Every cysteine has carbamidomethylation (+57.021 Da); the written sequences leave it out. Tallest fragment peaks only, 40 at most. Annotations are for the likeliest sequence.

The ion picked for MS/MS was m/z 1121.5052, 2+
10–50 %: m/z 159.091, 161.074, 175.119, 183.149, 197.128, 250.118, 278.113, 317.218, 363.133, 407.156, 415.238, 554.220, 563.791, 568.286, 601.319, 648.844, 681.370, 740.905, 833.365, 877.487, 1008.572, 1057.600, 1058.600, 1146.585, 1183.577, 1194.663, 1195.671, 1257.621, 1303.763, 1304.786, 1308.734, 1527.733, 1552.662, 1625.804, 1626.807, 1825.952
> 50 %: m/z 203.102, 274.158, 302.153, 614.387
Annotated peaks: 203.102 (y2), 363.133 (y3), 1257.621 (y11), 278.113 (b2), 407.156 (b3), 554.220 (b4), 1552.662 (b12), 250.118 (a2), 568.286 (int(PHLGY)), 681.370 (int(PHLGYI)), 159.091 (immonium W)
What it could be:
- NYEFMWNPHLGYILTCPS (probable, 90%)
PTMs: only the fixed ones
Share of listed intensity explained: 30%
Backbone bonds with an ion: 7 of 17
Species: Mus musculus
Precursor neutral mass: 2240.996 Da
Stretches of unproven order: N1-Y2, M5-N7, P8-Y12, I13-T15, P17-S18

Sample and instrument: Taxonomy: Mus musculus. The sample: genotype: wild type. Proteins were cut into peptides with trypsin. The instrument in this experiment was Q Exactive Plus; ions were fragmented by HCD.